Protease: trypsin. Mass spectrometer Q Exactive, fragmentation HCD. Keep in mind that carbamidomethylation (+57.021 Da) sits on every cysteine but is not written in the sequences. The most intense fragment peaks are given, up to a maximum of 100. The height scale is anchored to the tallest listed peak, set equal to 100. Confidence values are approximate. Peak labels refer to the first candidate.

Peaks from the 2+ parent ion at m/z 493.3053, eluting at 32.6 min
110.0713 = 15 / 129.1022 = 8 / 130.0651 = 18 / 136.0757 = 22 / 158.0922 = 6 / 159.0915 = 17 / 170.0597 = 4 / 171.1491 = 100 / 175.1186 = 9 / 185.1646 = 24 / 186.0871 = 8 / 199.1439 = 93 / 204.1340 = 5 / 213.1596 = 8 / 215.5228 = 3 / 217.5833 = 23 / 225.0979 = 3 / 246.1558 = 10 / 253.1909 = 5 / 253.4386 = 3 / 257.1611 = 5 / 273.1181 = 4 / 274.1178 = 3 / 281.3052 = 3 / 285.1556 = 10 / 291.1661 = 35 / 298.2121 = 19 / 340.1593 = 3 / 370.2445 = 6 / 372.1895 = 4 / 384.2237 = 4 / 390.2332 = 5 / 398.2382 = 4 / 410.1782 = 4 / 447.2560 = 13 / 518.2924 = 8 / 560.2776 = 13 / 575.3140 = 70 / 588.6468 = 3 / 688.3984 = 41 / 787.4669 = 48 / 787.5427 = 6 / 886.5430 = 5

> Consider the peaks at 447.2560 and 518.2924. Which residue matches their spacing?
The gap amounts to 71.0364; the matching residue is alanine (A) at residue mass 71.0371.

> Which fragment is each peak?
a(2) at 171.1491, b(2) at 199.1439, y(7) at 575.3140, y(9) at 787.4669, y(8) at 688.3984, y(3) at 291.1661, VI-CO internal at 185.1646, b(3) at 298.2121, y(5) at 447.2560, GAGV internal at 285.1556, VI internal at 213.1596, y(6) at 518.2924, GAG internal at 186.0871, y(1)-H2O at 129.1022, y(2) at 204.1340, y(10) at 886.5430, y(4) at 390.2332

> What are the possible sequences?
VVVIGAGVSGK (prob. 0.99)

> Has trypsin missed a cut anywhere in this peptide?
The peptide contains none.

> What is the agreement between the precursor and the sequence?
Since the calculated m/z is 493.3057, the error works out to -0.7 ppm.